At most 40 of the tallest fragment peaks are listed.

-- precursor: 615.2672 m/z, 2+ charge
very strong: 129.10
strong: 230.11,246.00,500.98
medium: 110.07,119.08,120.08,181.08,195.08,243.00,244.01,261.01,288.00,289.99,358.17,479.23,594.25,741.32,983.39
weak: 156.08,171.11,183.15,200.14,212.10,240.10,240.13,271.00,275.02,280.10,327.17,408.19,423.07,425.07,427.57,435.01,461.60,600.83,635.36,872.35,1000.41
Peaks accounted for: Imm-F (120.08), b2-18 (212.10), b2 (230.11), y2 (280.10), b3 (358.17), y3 (408.19), y4 (479.23), y5 (594.25), y6 (741.32), y7 (872.35), y8-17 (983.39), y8 (1000.41)
Best hit: TQQMFDAKNM[Oxidation]
Certainty: high
Mods: oxidation on M10 | Elemental formula: C50H80N14O18S2 | Precursor error: -1.5 ppm | Share of listed intensity explained: 25% | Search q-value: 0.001 | Observed mass: 1228.520 Da | Order not shown by the fragments: T1-Q2, N9-M10

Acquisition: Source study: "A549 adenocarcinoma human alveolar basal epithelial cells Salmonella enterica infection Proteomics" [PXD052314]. Species in the dataset: Escherichia coli and Homo sapiens. Sample conditions: strain: A549; material: cells. The workflow contained no protease digestion step. Mass spectrometer Orbitrap Exploris 480, fragmentation HCD.